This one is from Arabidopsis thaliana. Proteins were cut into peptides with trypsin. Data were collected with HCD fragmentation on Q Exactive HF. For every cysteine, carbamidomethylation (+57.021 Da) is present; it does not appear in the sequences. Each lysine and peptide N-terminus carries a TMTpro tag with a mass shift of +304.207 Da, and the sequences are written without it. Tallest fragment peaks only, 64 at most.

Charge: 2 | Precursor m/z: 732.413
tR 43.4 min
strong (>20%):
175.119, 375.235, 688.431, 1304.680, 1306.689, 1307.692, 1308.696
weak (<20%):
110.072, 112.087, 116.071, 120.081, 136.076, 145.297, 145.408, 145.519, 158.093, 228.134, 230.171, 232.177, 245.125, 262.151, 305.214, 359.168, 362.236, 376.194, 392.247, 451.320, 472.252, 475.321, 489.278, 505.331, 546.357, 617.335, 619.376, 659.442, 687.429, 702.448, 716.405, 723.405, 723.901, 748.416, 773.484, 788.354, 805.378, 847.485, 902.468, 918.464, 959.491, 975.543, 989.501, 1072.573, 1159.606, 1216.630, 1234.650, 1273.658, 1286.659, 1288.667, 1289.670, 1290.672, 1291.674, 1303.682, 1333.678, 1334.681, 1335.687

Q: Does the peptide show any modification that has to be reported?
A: No modification to report.

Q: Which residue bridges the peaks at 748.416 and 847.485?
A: The gap comes to 99.069. The residue that fits is valine (V), residue mass 99.068.

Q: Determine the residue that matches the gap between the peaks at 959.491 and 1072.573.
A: Gap 113.082: leucine or isoleucine (L/I), residue mass 113.084.

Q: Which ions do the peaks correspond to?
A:
y(1): 175.119
y(2): 262.151
y(3): 376.194
y(4): 489.278
y(5): 617.335
y(6): 716.405
y(8): 902.468
y(9): 959.491
y(10): 1072.573
b(1): 392.247
b(2): 505.331
b(4): 619.376
b(5): 748.416
b(6): 847.485
b(7): 975.543
y(1)-NH3: 158.093
y(2)-NH3: 245.125
y(3)-NH3: 359.168
y(4)-NH3: 472.252
parent-H2O 2+: 723.405
parent-NH3 2+: 723.901
LGG internal: 228.134
imm(R-NH3): 112.087
whole tag: 305.214

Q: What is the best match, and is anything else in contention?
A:
#1 SLGGEVQLNSR, probability 99%

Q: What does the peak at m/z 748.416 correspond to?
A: Ion: b(5). m/z: 748.416. Corresponds to the first 5 residues (SLGGE), charge 1+.

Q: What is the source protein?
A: 15-cis-phytoene desaturase, chloroplastic/chromoplastic (PDS, Q07356), residues 319 to 329; the same sequence is also encoded elsewhere (other genes: 2).